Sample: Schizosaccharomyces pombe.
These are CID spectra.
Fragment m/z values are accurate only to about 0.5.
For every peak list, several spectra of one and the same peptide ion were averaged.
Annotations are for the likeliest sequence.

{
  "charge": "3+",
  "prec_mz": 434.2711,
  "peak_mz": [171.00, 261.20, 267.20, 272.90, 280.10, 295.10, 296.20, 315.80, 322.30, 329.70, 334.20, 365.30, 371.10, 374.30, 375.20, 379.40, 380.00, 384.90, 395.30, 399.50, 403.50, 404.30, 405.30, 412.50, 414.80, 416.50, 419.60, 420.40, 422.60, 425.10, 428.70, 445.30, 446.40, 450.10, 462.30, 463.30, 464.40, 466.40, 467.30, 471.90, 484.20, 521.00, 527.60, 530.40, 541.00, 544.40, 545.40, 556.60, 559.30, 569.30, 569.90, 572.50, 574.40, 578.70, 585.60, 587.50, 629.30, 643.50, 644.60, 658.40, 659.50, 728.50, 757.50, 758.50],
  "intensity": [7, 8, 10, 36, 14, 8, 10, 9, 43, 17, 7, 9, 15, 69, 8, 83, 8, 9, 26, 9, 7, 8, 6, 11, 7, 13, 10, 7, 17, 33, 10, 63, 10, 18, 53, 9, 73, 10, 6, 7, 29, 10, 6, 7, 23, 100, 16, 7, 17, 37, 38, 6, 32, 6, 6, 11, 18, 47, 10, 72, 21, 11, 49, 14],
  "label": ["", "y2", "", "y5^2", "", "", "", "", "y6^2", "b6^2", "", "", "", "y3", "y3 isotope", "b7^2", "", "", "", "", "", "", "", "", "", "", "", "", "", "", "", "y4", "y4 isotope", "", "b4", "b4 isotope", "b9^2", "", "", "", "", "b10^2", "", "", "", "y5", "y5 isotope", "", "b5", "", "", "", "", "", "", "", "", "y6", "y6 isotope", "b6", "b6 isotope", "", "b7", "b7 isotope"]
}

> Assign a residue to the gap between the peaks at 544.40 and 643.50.
Gap of 99.10 observed, consistent with residue mass 99.07 for valine (V).

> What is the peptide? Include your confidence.
KYGLPVVVAINK
Confidence in the match: near certain, 99%
Next best: nothing close

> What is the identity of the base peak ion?
m/z 544.40 corresponds to y5, i.e. the last 5 residues (VAINK), charge 1+.

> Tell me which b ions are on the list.
b4, b5, b6, b7, b9 and b10.

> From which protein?
C-1-tetrahydrofolate synthase, cytoplasmic (SPBC839.16, Q8WZJ7), residues 749 to 760.